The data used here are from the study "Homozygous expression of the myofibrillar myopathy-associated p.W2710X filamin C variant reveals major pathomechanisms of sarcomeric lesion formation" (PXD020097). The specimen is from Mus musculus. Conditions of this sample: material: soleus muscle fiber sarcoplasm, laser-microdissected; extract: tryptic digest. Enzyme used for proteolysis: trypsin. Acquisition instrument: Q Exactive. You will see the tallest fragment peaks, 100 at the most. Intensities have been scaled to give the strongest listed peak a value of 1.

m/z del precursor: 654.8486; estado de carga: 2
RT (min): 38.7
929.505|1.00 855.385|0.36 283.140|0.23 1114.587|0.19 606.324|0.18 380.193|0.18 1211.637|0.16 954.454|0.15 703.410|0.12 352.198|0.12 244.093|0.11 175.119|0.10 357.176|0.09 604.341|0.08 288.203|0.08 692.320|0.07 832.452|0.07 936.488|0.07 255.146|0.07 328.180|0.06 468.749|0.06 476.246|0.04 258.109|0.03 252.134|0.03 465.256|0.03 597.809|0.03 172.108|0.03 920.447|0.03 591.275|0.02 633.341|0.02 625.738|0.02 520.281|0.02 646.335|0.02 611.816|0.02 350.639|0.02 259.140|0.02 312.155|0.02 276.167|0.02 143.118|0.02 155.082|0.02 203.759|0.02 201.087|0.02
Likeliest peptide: PPGQPEVTNITR (99%)
Calculated mass: 1307.6834 Da | Precursor error: -0.5 ppm | Cleavages seen: 10 of 11 | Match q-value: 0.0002 | Species: Mus musculus | Measured neutral mass: 1307.683 Da | Peptide ends: one end was not made by the enzyme
Identified fragments: y1 175.119 | y2 276.167 | y5 604.341 | y6 703.410 | y7 832.452 | y8 929.505 | y8++ 465.256 | y10 1114.587 | y11 1211.637 | y11++ 606.324 | b3 252.134 | b4 380.193 | b9 920.447 | y2-NH3 259.140 | y9-H2O++ 520.281 | y11-NH3++ 597.809 | a4 352.198 | prec-NH3++ 646.335 | int. PG 155.082 | int. PGQ 283.140